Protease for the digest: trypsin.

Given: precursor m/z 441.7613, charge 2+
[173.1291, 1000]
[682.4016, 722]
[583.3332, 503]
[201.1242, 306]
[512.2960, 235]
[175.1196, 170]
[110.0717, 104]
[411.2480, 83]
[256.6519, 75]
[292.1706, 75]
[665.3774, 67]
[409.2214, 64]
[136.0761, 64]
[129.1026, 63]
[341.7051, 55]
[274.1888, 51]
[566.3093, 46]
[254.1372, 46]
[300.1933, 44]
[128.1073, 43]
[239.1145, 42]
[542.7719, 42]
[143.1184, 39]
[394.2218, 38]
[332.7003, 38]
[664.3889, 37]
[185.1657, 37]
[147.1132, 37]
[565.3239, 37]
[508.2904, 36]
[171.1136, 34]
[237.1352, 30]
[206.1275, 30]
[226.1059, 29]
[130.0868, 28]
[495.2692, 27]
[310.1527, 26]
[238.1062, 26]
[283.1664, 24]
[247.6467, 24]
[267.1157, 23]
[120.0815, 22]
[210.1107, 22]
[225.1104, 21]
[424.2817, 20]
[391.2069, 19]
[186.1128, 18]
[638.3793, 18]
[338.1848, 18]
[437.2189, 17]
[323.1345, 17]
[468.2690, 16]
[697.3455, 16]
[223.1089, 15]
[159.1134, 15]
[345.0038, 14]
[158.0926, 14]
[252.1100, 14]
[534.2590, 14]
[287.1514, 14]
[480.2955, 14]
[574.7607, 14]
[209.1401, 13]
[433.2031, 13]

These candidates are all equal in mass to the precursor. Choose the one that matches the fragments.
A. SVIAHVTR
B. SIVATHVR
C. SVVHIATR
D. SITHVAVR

Answer: B
Per candidate, the matched b and y ions number 7 for A, 11 for B, 1 for C and 5 for D.

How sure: 0.99
Fragment assignments: {"175.1196": "y1", "274.1888": "y2", "411.2480": "y3", "512.2960": "y4", "256.6519": "y4²⁺", "583.3332": "y5", "292.1706": "y5²⁺", "682.4016": "y6", "341.7051": "y6²⁺", "201.1242": "b2", "300.1933": "b3", "158.0926": "y1-NH3", "394.2218": "y3-NH3", "495.2692": "y4-NH3", "247.6467": "y4-H2O²⁺", "565.3239": "y5-H2O", "566.3093": "y5-NH3", "283.1664": "y5-H2O²⁺", "664.3889": "y6-H2O", "665.3774": "y6-NH3", "332.7003": "y6-H2O²⁺", "173.1291": "a2", "143.1184": "internal VA-CO", "171.1136": "internal VA", "209.1401": "internal HV-CO", "237.1352": "internal HV", "239.1145": "internal TH", "310.1527": "internal ATH", "338.1848": "internal THV", "409.2214": "internal VATH", "110.0717": "immonium H"}